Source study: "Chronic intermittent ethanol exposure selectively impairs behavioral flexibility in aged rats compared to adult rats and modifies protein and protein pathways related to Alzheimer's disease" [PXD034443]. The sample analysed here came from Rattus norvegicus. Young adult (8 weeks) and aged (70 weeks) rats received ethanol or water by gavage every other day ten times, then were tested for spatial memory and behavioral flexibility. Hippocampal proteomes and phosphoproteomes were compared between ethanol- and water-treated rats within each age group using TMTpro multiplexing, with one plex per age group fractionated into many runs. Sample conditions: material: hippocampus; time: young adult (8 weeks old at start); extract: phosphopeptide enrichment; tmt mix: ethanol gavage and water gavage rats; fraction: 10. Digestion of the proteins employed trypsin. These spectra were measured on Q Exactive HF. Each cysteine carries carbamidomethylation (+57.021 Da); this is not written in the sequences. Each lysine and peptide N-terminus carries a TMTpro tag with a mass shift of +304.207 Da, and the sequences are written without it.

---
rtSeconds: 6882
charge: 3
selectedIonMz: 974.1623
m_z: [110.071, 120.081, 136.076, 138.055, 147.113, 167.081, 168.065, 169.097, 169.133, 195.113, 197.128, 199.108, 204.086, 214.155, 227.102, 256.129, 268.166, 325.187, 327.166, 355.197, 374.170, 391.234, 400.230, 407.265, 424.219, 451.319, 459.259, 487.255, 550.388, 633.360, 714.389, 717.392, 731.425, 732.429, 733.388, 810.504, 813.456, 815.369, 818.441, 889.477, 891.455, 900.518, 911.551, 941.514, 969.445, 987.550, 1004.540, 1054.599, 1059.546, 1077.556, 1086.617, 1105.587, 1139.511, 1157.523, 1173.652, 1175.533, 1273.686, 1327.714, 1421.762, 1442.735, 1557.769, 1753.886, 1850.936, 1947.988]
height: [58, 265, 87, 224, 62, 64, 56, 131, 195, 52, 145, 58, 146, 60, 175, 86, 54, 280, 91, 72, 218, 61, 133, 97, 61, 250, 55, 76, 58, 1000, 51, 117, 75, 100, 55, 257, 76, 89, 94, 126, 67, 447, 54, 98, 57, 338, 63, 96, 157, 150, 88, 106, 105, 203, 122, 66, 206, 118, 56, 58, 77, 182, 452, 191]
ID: ESPICLTPAFPVS[+79.9663]PETPYVK [80%]
Measured neutral mass: 2919.465 Da
Annotation: 120.081 = immonium F, 136.076 = immonium Y, 451.319 = y1, 550.388 = y2, 731.425 = b4, 810.504 = y4, 891.455 = b5, 911.551 = y5, 941.514 = precursor-H3PO4+++, 1004.540 = b6, 1105.587 = b7, 1273.686 = b9